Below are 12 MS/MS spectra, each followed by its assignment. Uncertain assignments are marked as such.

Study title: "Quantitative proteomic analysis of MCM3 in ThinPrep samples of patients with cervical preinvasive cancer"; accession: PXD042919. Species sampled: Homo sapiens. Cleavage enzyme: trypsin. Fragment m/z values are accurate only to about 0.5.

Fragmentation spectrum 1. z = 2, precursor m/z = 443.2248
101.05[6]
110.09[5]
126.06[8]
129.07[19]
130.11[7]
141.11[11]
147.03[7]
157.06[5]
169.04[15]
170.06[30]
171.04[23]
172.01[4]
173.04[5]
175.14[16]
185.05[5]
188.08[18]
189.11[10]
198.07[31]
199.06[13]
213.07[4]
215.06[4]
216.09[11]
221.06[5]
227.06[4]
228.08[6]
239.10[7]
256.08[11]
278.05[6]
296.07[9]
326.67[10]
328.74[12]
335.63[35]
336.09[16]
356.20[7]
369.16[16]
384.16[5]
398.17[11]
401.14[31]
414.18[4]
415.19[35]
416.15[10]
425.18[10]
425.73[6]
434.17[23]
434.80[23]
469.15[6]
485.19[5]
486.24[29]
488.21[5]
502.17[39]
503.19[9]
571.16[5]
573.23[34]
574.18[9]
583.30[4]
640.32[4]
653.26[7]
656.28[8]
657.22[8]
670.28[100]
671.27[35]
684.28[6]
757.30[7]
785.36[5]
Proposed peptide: QSPASPE(me)R
Reliability: 70%
Also possible: QSPASPER(me) [15%]
The site of the modification is ambiguous.
Fragment ions, taking the likeliest candidate: [(175.14, "y1"), (415.19, "y3"), (502.17, "y4"), (573.23, "y5"), (670.28, "y6"), (335.63, "y6^2+"), (757.30, "y7"), (216.09, "b2"), (384.16, "b4"), (157.06, "y1-H2O"), (398.17, "y3-NH3"), (485.19, "y4-NH3"), (653.26, "y6-NH3"), (326.67, "y6-H2O^2+"), (198.07, "b2-H2O"), (296.07, "b3-NH3"), (101.05, "a1"), (188.08, "a2"), (356.20, "a4"), (434.17, "precursor-H2O^2+"), (416.15, "y3 iso1"), (503.19, "y4 iso1"), (574.18, "y5 iso1"), (671.27, "y6 iso1")]

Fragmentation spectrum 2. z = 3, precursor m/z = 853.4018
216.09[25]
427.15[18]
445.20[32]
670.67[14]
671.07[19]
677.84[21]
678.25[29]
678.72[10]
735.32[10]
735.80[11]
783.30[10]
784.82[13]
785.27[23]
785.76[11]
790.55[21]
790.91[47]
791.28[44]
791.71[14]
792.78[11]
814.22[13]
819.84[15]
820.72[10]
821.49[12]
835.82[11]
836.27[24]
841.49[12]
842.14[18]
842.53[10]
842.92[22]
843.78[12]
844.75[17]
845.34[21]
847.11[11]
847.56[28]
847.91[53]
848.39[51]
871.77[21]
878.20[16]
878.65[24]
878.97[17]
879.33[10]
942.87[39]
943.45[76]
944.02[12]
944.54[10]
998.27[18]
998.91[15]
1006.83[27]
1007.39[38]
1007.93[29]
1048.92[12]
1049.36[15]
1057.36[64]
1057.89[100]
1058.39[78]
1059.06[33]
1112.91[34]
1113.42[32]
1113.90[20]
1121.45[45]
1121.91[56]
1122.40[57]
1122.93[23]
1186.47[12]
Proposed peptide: TSKQTQEATNDQNRGTE(me)THGQGR
Reliability: 60%
Also possible: TSKQTQEATNDQNR(me)GTETHGQGR [10%]; TSKQTQEATNDQNRGTETHGQGR(me) [5%]
The site of the modification is ambiguous.
Fragment ions, taking the likeliest candidate: [(678.25, "y12^2+"), (735.80, "y13^2+"), (842.92, "y15^2+"), (878.65, "y16^2+"), (942.87, "y17^2+"), (1007.39, "y18^2+"), (1057.89, "y19^2+"), (1121.91, "y20^2+"), (790.91, "y21^3+"), (819.84, "y22^3+"), (445.20, "b4"), (427.15, "b4-H2O"), (821.49, "b15-H2O^2+"), (847.56, "precursor-H2O^3+")]

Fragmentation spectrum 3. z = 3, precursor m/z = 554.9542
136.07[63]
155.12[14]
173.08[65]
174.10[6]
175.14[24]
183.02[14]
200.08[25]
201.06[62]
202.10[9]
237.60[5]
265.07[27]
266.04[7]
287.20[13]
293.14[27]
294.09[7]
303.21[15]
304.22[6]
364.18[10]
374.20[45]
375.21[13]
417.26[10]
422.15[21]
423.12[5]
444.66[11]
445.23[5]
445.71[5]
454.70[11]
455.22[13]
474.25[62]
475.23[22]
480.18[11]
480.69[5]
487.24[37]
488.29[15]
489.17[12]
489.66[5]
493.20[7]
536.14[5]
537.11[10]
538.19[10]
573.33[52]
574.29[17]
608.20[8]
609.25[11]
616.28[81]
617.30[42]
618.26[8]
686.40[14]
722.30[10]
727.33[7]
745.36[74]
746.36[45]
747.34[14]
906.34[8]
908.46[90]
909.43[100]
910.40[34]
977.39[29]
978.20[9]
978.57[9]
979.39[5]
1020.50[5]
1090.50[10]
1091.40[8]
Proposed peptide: GGPRGFSCGSAIVGGGKR
Reliability: 99%
Also possible: none
Order taken from the database: G2-S10
Fragment ions: [(175.14, "y1"), (303.21, "y2"), (417.26, "y4"), (474.25, "y5"), (237.60, "y5^2+"), (573.33, "y6"), (686.40, "y7"), (536.14, "y17^3+"), (906.34, "b10"), (977.39, "b11"), (489.66, "b11^2+"), (1090.50, "b12"), (745.36, "b17^2+"), (444.66, "b10-H2O^2+"), (480.18, "b11-H2O^2+"), (475.23, "y5 iso1"), (574.29, "y6 iso1"), (978.20, "b11 iso1"), (1091.40, "b12 iso1")]

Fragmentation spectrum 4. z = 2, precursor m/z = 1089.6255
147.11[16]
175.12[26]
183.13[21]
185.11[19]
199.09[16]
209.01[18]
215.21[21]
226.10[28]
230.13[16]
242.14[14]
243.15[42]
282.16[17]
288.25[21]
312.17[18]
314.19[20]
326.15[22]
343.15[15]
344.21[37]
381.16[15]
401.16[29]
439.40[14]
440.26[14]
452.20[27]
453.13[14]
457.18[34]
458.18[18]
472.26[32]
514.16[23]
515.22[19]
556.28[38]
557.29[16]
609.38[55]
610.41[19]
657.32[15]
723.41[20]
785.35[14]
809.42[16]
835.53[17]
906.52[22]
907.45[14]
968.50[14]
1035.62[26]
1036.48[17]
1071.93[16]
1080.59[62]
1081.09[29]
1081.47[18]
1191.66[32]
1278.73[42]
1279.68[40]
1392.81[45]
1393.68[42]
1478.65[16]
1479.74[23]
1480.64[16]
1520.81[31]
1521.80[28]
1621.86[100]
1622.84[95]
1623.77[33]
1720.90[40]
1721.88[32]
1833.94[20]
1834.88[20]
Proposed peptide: NKTLVTQNSGVEALIHAILR selected as M+1
Reliability: 99%
Also possible: none
Order taken from the database: N1-K2, G10-V11
Fragment ions: [(175.12, "y1"), (288.25, "y2"), (401.16, "y3"), (472.26, "y4"), (609.38, "y5"), (835.53, "y7"), (906.52, "y8"), (1035.62, "y9"), (1191.66, "y11"), (1278.73, "y12"), (1392.81, "y13"), (1520.81, "y14"), (1621.86, "y15"), (1720.90, "y16"), (1833.94, "y17"), (243.15, "b2"), (344.21, "b3"), (457.18, "b4"), (556.28, "b5"), (657.32, "b6"), (785.35, "b7"), (226.10, "b2-NH3"), (326.15, "b3-H2O"), (440.26, "b4-NH3"), (968.50, "b9-H2O"), (215.21, "a2"), (1081.09, "precursor-NH3^2+"), (557.29, "b5 iso1"), (610.41, "y5 iso1"), (907.45, "y8 iso1"), (1036.48, "y9 iso1"), (1279.68, "y12 iso1"), (1393.68, "y13 iso1"), (1521.80, "y14 iso1"), (1622.84, "y15 iso1"), (1721.88, "y16 iso1"), (1834.88, "y17 iso1")]

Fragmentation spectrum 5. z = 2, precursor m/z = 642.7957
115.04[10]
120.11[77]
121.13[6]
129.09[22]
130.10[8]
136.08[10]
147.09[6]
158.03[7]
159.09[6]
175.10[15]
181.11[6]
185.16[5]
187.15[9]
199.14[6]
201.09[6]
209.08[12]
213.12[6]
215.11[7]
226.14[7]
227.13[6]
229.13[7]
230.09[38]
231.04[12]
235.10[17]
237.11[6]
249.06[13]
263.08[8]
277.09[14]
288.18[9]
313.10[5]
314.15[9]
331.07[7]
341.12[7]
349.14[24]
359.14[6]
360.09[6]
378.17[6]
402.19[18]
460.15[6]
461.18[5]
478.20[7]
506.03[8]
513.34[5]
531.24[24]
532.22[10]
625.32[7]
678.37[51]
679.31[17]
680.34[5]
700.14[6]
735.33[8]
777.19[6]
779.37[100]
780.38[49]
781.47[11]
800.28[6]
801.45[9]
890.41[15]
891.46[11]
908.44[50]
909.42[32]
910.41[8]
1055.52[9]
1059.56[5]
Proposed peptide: GGDFETFENLR
Reliability: 99%
Also possible: none
Order taken from the database: none
Fragment ions: [(175.10, "y1"), (288.18, "y2"), (402.19, "y3"), (531.24, "y4"), (678.37, "y5"), (779.37, "y6"), (908.44, "y7"), (1055.52, "y8"), (115.04, "b2"), (230.09, "b3"), (506.03, "b5"), (158.03, "y1-NH3"), (513.34, "y4-H2O"), (890.41, "y7-H2O"), (359.14, "b4-H2O"), (349.14, "a4"), (478.20, "a5"), (120.11, "imm F"), (532.22, "y4 iso1"), (679.31, "y5 iso1"), (780.38, "y6 iso1"), (891.46, "y7-H2O iso1"), (909.42, "y7 iso1")]

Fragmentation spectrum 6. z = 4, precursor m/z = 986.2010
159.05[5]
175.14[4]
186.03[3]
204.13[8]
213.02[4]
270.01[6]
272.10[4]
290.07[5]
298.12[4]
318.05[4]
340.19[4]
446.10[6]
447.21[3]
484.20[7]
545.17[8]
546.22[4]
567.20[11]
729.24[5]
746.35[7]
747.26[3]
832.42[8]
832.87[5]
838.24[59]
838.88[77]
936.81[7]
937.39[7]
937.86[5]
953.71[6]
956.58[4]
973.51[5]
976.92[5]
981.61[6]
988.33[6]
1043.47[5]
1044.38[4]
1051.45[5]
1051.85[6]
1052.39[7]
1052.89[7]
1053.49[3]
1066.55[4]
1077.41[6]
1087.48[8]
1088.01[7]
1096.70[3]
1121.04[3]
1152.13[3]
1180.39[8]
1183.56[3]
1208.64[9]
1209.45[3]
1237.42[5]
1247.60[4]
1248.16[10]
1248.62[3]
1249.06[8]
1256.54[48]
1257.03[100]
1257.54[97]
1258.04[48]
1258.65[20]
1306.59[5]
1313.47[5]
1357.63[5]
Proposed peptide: WMQVSNPEAGETVPGGQAQTGASTESGRQ(deam)EWSSTHPR
Reliability: 45%
Also possible: WMQVSNPEAGETVPGGQAQ(deam)TGASTESGRQEWSSTHPR [15%]; WMQVSNPEAGETVPGGQAQTGASTESGRQEWSSTHPR selected as M+1 [10%]; WMQVSNPEAGETVPGGQ(deam)AQTGASTESGRQEWSSTHPR [5%]
Fragment ions, taking the likeliest candidate: [(175.14, "y1"), (272.10, "y2"), (937.39, "y17^2+"), (1051.85, "y19^2+"), (1087.48, "y20^2+"), (1208.64, "y23^2+"), (1257.03, "y24^2+"), (838.24, "y24^3+"), (1306.59, "y25^2+"), (318.05, "b2"), (446.10, "b3"), (545.17, "b4"), (746.35, "b6"), (1043.47, "b9"), (1248.16, "y24-H2O^2+"), (832.42, "y24-H2O^3+"), (729.24, "b6-NH3"), (1313.47, "b12-NH3"), (290.07, "a2"), (546.22, "b4 iso1"), (747.26, "b6 iso1")]

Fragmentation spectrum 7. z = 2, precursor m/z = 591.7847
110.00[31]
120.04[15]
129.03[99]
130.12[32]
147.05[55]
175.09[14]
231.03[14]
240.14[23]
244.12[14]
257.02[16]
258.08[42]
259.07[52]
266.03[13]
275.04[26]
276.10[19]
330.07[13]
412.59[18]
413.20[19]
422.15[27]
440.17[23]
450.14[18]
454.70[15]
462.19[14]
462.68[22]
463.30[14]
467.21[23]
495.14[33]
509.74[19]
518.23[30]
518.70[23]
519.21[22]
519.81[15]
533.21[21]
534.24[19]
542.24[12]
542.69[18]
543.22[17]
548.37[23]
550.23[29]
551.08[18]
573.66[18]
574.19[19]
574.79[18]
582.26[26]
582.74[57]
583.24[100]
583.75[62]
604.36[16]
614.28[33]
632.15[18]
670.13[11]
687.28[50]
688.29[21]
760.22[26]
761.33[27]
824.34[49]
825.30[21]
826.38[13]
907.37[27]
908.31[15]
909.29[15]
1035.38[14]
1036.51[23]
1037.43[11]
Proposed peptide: SGNVHHQ(deam)FQK
Reliability: 95%
Also possible: none
Order taken from the database: G2-N3
Fragment ions: [(147.05, "y1"), (275.04, "y2"), (422.15, "y3"), (688.29, "y5"), (825.30, "y6"), (413.20, "y6^2+"), (462.68, "y7^2+"), (548.37, "y9^2+"), (259.07, "b3"), (495.14, "b5"), (632.15, "b6"), (761.33, "b7"), (1036.51, "b9"), (129.03, "y1-H2O"), (257.02, "y2-H2O"), (258.08, "y2-NH3"), (533.21, "y4-H2O"), (907.37, "y7-NH3"), (614.28, "b6-H2O"), (231.03, "a3"), (330.07, "a4"), (467.21, "a5"), (582.74, "precursor-H2O^2+"), (583.75, "precursor-NH3^2+"), (110.00, "imm H"), (120.04, "imm F"), (826.38, "y6 iso1"), (1037.43, "b9 iso1")]

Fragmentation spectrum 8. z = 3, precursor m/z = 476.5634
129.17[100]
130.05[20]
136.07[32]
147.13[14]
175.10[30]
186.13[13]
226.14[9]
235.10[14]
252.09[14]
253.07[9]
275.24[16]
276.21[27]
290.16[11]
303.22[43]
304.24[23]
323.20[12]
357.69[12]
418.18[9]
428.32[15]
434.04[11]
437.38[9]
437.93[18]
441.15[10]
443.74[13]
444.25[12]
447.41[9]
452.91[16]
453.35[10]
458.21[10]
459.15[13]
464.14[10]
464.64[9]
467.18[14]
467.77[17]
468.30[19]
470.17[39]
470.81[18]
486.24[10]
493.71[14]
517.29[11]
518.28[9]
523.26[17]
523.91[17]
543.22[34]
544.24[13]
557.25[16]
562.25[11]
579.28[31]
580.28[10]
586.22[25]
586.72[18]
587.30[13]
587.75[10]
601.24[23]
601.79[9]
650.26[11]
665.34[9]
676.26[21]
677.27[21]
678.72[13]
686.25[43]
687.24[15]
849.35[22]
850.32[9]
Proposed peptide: AGKGQHYE(me)GSSHR
Reliability: 85%
Also possible: none
Order taken from the database: G4-Q5, S10-H12
Fragment ions: [(175.10, "y1"), (486.24, "y4"), (543.22, "y5"), (686.25, "y6"), (849.35, "y7"), (493.71, "y8^2+"), (586.22, "y10^2+"), (650.26, "y11^2+"), (678.72, "y12^2+"), (579.28, "b6"), (290.16, "b6^2+"), (129.17, "b3^2+ or b2"), (470.81, "precursor-H2O^3+"), (136.07, "imm Y"), (544.24, "y5 iso1"), (580.28, "b6 iso1"), (687.24, "y6 iso1"), (850.32, "y7 iso1")]

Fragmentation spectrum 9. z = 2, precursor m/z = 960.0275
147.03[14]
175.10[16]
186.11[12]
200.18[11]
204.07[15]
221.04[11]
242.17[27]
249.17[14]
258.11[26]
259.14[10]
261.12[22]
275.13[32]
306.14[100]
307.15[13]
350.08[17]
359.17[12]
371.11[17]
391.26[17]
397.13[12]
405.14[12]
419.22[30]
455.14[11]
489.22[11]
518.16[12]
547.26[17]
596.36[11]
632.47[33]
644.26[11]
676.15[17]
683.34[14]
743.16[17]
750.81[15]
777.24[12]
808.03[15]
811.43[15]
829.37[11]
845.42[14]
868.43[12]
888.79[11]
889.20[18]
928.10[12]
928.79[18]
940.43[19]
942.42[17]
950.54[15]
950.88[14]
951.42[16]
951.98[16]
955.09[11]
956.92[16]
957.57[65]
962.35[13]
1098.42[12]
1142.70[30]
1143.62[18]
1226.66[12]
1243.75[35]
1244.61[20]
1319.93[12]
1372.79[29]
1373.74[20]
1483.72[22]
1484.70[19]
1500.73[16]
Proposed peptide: AAYLQETGKPLDE(me)TLKK
Reliability: 90%
Also possible: none
Order taken from the database: G8-K9, P10-D12, T14-L15
Fragment ions: [(147.03, "y1"), (275.13, "y2"), (489.22, "y4"), (632.47, "y5"), (957.57, "y8"), (1142.70, "y10"), (1243.75, "y11"), (1372.79, "y12"), (1500.73, "y13"), (889.20, "y15^2+"), (306.14, "b3"), (419.22, "b4"), (547.26, "b5"), (777.24, "b7"), (962.35, "b9"), (1226.66, "y11-NH3"), (391.26, "a4"), (950.88, "precursor-H2O^2+"), (1143.62, "y10 iso1"), (1244.61, "y11 iso1"), (1373.74, "y12 iso1")]

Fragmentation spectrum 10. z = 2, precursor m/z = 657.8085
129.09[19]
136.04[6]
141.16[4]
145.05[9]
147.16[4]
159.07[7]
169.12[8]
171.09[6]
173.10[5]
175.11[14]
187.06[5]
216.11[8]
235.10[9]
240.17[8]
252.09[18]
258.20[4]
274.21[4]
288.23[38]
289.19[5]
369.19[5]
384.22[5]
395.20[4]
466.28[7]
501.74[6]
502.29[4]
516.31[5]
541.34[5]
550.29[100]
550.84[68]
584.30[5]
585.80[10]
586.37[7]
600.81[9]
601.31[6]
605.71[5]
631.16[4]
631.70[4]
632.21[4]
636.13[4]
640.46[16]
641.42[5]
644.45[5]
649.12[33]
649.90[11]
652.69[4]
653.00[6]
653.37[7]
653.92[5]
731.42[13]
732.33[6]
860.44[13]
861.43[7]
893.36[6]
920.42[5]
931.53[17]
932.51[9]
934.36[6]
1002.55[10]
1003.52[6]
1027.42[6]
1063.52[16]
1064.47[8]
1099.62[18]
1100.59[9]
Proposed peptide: NHE(me)EEMKDLR
Reliability: 75%
Also possible: NHEE(me)EMKDLR [5%]; NHEEE(me)MKDLR [5%]
The site of the modification is ambiguous.
Fragment ions, taking the likeliest candidate: [(175.11, "y1"), (288.23, "y2"), (920.42, "y7"), (1063.52, "y8"), (600.81, "y9^2+"), (252.09, "b2"), (395.20, "b3"), (653.37, "b5"), (1027.42, "b8"), (644.45, "y5-H2O"), (235.10, "b2-NH3"), (636.13, "b5-NH3"), (649.12, "precursor-H2O^2+"), (1064.47, "y8 iso1")]

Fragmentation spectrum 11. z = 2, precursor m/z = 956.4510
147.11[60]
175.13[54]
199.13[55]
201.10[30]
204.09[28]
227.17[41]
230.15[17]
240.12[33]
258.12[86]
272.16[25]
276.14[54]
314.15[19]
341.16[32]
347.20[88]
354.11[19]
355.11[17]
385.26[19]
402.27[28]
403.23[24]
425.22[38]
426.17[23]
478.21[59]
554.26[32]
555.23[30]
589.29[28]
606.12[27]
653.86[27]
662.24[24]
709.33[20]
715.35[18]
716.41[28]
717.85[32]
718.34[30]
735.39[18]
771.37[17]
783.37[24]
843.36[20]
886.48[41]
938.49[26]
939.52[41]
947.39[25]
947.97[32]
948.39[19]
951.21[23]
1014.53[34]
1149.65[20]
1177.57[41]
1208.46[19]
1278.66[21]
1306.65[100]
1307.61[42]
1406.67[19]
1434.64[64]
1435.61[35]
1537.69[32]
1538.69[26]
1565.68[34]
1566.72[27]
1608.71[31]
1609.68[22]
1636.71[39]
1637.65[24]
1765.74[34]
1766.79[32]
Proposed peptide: ILNE(me)MRDQYEQMAEK
Reliability: 45%
Also possible: ILNEMR(me)DQYEQMAEK [35%]; ILNEMRD(me)QYEQMAEK [5%]
The site of the modification is ambiguous.
Fragment ions, taking the likeliest candidate: [(147.11, "y1"), (276.14, "y2"), (347.20, "y3"), (478.21, "y4"), (606.12, "y5"), (735.39, "y6"), (843.36, "y13^2+"), (227.17, "b2"), (341.16, "b3"), (771.37, "b6"), (886.48, "b7"), (1014.53, "b8"), (1177.57, "b9"), (1306.65, "b10"), (653.86, "b10^2+"), (1434.64, "b11"), (717.85, "b11^2+"), (1565.68, "b12"), (783.37, "b12^2+"), (1636.71, "b13"), (1765.74, "b14"), (258.12, "y2-H2O"), (199.13, "a2"), (1278.66, "a10"), (1406.67, "a11"), (589.29, "y5-NH3 or b9^2+"), (947.39, "precursor-H2O^2+"), (1307.61, "b10 iso1"), (1435.61, "b11 iso1"), (1566.72, "b12 iso1"), (1637.65, "b13 iso1"), (1766.79, "b14 iso1")]

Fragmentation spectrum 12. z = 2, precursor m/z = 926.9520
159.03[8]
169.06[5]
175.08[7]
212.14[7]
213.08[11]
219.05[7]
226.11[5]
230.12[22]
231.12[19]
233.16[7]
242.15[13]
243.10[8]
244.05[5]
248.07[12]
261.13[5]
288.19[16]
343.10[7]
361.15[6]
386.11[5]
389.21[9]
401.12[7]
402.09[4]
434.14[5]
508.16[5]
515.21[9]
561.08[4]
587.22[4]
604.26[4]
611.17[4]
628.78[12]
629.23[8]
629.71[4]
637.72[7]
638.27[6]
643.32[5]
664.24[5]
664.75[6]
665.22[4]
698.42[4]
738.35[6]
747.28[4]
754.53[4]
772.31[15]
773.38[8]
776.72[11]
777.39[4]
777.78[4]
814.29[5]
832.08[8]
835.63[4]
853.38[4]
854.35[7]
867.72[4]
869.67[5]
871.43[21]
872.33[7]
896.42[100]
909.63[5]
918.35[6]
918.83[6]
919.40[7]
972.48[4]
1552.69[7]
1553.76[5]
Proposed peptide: SAELNKEVSTNTAM(ox)IQT
Reliability: 99%
Also possible: none
Order taken from the database: S1-A2, S9-A13, Q16-T17
Fragment ions: [(248.07, "y2"), (361.15, "y3"), (508.16, "y4"), (159.03, "b2"), (288.19, "b3"), (401.12, "b4"), (515.21, "b5"), (643.32, "b6"), (772.31, "b7"), (871.43, "b8"), (230.12, "y2-H2O"), (343.10, "y3-H2O"), (777.39, "y7-NH3"), (853.38, "b8-H2O"), (854.35, "b8-NH3"), (628.78, "b12-H2O^2+"), (773.38, "b7 iso1"), (872.33, "b8 iso1")]